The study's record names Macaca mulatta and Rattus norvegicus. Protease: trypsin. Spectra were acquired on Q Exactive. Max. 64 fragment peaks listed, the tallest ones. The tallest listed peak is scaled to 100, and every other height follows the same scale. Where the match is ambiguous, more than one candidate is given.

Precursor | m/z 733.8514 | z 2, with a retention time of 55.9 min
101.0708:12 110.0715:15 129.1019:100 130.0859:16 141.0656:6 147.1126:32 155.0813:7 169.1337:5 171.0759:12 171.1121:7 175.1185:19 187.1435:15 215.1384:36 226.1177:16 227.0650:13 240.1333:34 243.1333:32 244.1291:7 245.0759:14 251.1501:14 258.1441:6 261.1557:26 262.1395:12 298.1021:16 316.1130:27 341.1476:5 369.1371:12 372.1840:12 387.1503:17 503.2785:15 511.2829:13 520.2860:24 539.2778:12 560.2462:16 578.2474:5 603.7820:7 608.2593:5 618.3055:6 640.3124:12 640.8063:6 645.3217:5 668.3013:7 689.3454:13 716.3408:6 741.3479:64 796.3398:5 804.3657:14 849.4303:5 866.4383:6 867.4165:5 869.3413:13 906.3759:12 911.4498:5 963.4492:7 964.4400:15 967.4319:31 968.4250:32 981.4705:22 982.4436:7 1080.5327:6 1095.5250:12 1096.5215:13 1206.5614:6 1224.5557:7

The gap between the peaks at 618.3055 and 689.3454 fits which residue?
The observed gap, 71.0399, agrees with the residue mass of alanine (A), 71.0371.

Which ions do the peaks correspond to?
- y1+ +K, 147.1126
- y2+ +N, 261.1557
- y4+ +LE, 503.2785
- y5+ +D, 618.3055
- y6+ +A, 689.3454
- y7+ +D, 804.3657
- y8+ +Y, 967.4319
- y9+ +K, 1095.5250
- y10+ +Q[Deamidated], 1224.5557
- b2+ +IE, 243.1333
- b8+, 964.4400
- b10+ +LE, 1206.5614
- b10++, 603.7820
- y1-H2O+, 129.1019
- y1-NH3+, 130.0859
- y2-NH3+, 244.1291
- y3-H2O+, 372.1840
- y11-H2O++, 668.3013
- b5-H2O+, 645.3217
- a2+, 215.1384
- y9+ 13C, 1096.5215

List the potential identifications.
IEQ[Deamidated]KYDADLENK - highly likely, 95%

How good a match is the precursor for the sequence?
Taking 733.8541 as the calculated m/z, the error equals -3.7 ppm.